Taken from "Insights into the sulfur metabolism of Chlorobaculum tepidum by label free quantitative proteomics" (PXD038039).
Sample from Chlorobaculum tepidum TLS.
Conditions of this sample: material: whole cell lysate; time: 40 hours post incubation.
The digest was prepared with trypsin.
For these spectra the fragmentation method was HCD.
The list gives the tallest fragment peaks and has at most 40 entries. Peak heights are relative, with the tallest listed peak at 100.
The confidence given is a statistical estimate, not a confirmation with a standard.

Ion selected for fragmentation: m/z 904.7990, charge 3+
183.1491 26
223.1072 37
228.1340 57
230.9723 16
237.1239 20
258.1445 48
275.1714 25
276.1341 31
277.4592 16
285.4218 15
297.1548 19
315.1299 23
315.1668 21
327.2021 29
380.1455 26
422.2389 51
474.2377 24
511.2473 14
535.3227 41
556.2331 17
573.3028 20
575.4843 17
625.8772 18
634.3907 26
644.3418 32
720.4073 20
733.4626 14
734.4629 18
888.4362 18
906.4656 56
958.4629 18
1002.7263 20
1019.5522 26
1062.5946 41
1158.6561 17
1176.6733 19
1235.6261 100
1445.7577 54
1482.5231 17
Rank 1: LNVM[+15.9949]VADQASTYDILNSQVVLFQK [0.99]
Modified residues: oxidation on M4
Elemental formula: C120H194N30O39S
Precursor error: -3.3 ppm
Bonds covered: 12 of 23
Protein: Large ribosomal subunit protein uL4 (rplD, Q8KAH3)
Residues whose order the peaks leave open: L1-N2, D7-A9, S10-L15, N16-Q18, Q23-K24
Peak identities:
m/z 275.1714: y2
m/z 422.2389: y3
m/z 535.3227: y4
m/z 634.3907: y5
m/z 733.4626: y6
m/z 1062.5946: y9
m/z 228.1340: b2
m/z 327.2021: b3
m/z 474.2377: b4
m/z 573.3028: b5
m/z 644.3418: b6
m/z 958.4629: b9
m/z 258.1445: y2-NH3
m/z 1158.6561: y10-NH3
m/z 276.1341: internal FQ
m/z 297.1548: internal LNS-H2O
m/z 315.1299: internal ADQ
m/z 315.1668: internal LNS
m/z 380.1455: internal TYD
Apparently also in the isolation window: SYNPISEIGEFGLIDR/2 at m/z 905.45, with y6 720.4073, y8 906.4656, y9 1019.5522, y11 1235.6261, y13 1445.7577